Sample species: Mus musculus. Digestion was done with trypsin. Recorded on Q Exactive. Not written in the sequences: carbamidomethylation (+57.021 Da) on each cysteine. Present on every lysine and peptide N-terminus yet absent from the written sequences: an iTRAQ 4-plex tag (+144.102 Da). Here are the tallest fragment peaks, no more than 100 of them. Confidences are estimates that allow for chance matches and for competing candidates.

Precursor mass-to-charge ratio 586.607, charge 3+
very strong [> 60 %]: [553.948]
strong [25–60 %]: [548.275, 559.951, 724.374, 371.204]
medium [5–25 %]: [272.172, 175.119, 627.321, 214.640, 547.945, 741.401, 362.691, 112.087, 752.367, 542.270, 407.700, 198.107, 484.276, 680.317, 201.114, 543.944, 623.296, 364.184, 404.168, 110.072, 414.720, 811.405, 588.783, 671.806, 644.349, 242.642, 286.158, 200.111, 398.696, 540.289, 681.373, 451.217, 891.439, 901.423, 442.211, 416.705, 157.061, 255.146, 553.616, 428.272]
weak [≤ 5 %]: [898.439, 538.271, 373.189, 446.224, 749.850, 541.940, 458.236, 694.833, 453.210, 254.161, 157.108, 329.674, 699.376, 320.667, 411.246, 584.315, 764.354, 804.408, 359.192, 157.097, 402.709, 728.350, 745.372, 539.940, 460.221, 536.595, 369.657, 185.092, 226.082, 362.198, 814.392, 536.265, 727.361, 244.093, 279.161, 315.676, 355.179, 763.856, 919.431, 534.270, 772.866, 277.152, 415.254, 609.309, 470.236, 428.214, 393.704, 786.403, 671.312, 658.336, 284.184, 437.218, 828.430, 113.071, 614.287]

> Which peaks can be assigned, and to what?
112.09: imm(R-NH3), 157.10: internal SP-CO, 157.11: y1-H2O, 175.12: y1, 185.09: internal SP, 214.64: y3^2+, 242.64: b3-H3PO4^2+, 254.16: y2-H2O, 255.15: y2-NH3, 272.17: y2, 279.16: y4^2+, 286.16: b4-H3PO4^2+, 329.67: b5-H3PO4^2+, 362.20: y6-H2O^2+, 362.69: y6-NH3^2+, 369.66: b5-H2O^2+, 371.20: y6^2+, 373.19: b6-H3PO4^2+, 411.25: y3-NH3, 414.72: y7^2+, 415.25: b2, 416.71: b7-H3PO4^2+, 428.27: y3, 458.24: y8^2+, 460.22: b8-H3PO4^2+, 470.24: internal PSER, 484.28: b3-H3PO4, 536.27: y10-H2O^2+, 540.29: y4-NH3, 553.95: precursor-H3PO4^3+, 588.78: y11^2+, 623.30: y12-H3PO4^2+, 627.32: y5-NH3, 644.35: y5, 658.34: b5-H3PO4, 680.32: y13-H3PO4^2+, 694.83: b12-H3PO4^2+, 724.37: y6-NH3, 741.40: y6, 745.37: b6-H3PO4, 811.41: y7-NH3, 828.43: y7, 898.44: y8-NH3, 919.43: b8-H3PO4

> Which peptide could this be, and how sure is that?
RNS(ph)SSSSSPSERPR [95%]

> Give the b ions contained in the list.
b2.

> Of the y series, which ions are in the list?
y1, y2, y3, y4, y5, y6, y7, y8 and y11.